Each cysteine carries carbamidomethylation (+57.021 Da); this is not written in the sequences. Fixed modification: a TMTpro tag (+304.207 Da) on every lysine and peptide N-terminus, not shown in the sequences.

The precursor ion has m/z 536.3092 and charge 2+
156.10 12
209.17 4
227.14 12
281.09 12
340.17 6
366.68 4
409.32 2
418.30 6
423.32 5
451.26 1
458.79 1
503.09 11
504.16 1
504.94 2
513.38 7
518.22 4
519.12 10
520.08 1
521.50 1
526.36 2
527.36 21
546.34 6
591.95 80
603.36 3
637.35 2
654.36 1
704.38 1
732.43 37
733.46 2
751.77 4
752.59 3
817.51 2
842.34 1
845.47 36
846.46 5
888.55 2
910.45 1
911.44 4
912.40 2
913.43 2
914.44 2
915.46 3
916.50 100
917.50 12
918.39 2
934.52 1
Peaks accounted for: y1 156.10, y2 227.14, y3 340.17, b1 418.30, b2 546.34, b3 603.36, b4 732.43, b5 845.47, b6 916.50, y2-18 209.17, a2 518.22, a5 817.51, parent-18^2+ 527.36, b4 M+1 733.46, b5 M+1 846.46, b6 M+1 917.50
Possible peptides: {"LQGEIAH": "99%"}
Precursor error: -0.6 ppm
Bonds covered: 6 of 6
Protein: Keratin, type II cytoskeletal 2 epidermal (KRT2, P35908)
Organism: Homo sapiens
Measured neutral mass: 1070.604 Da
Specificity: one end was not made by the enzyme

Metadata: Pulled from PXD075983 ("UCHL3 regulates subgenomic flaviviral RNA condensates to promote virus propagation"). The biological material was derived from Homo sapiens. The study asks which host proteins associate with Zika virus subgenomic flaviviral RNA (sfRNA) during infection. HEK293 cells expressing a BoxB-tagged sfRNA or a control RNA motif together with the BASU biotin ligase were infected with Zika virus or mock-infected, and biotinylated proteins were captured on streptavidin and quantified by isobaric-labelled LC-MS/MS. Sample conditions: strain: HEK293; material: streptavidin pulldown of cell lysate; extract: biotinylated proteins (BASU proximity labelling, streptavidin enrichment); mixed conditions: ZIKV sfRNA-BoxB or control RNA motif, Zika virus or mock infection. enzyme=trypsin. The mass spectrometer used was Q Exactive HF, with CID as the fragmentation method. Fragments were measured at unit resolution, so match them within 0.5 m/z.